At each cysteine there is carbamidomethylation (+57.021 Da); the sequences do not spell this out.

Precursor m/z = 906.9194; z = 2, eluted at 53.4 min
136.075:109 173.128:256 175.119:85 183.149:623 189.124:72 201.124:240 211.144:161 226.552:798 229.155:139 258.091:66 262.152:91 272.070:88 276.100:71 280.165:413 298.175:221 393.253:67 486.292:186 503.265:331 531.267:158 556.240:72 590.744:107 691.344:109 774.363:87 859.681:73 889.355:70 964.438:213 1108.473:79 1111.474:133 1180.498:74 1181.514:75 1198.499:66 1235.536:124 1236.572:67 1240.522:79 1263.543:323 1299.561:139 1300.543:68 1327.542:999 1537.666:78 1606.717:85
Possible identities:
1. IYREETGDM(+15.99)SEPISIG, very likely
Calculated monoisotopic mass: 1811.8247 Da; Precursor mass error: -0.3 ppm; Share of listed intensity explained: 46%; Protein match: Dipeptidase PepV (CBS1_03645, A0ABX5QR39); Organism: Fervidobacterium changbaicum; Observed mass: 1811.824 Da; Termini: one end was not made by the enzyme; Order not fixed by the main ion series: I1-E5, T6-D8, P12-I13, I15-G16
Peak identities:
189.12 → y2
486.29 → y5
691.34 → b5
964.44 → b8
1111.47 → b9
556.24 → b9^2
1198.50 → b10
1327.54 → b11
1537.67 → b13
774.36 → b6-18
1180.50 → b10-18
590.74 → b10-18^2
1263.54 → b11-64
1606.72 → b14-18
280.17 → PIS-18 internal
298.18 → PIS internal
136.08 → immonium Y

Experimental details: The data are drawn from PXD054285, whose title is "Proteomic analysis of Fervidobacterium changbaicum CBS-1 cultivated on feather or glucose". Sample source (organism): Fervidobacterium changbaicum. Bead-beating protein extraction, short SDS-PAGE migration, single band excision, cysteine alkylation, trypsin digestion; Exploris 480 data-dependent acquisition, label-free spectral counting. Recorded for this sample: strain: CBS-1; genome: CP026721. Digestion protease: trypsin. The spectra were recorded on Orbitrap Exploris 480.